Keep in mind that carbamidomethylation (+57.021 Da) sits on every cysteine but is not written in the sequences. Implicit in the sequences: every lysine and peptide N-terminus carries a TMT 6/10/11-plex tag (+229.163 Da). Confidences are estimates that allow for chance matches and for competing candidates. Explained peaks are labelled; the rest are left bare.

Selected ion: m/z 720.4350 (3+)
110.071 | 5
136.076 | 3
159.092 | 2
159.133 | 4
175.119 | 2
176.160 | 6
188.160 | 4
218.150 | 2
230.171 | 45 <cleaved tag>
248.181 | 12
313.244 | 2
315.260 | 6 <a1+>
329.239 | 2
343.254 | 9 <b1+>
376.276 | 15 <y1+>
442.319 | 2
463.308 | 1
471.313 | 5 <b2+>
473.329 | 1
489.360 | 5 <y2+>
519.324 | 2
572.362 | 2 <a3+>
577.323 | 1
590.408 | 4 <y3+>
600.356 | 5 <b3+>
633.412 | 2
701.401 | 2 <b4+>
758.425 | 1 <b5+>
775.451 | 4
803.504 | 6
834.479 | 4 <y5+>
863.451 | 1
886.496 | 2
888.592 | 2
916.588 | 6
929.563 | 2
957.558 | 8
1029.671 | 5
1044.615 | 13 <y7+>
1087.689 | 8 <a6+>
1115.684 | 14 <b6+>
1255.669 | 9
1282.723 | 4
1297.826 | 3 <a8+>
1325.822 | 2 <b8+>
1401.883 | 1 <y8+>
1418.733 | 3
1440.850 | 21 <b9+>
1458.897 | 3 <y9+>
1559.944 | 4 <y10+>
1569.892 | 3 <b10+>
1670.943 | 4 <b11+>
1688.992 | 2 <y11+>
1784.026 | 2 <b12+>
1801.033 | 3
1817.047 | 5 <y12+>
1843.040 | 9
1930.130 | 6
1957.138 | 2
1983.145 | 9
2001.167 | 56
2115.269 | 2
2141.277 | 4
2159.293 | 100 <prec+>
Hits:
1. LQETGKPLDETLK (prob. 0.99)
Precursor error: +0.6 ppm
Matched intensity: 60%
Protein match: Annexin A1 (ANXA1, P04083)
Measured neutral mass: 2158.283 Da

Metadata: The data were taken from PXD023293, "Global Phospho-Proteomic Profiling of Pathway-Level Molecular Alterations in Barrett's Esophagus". This one is from Homo sapiens. Cleaved with trypsin. Instrument: Q Exactive HF-X. Processing: isotope clusters collapsed and converted to charge 1; other peaks left as measured.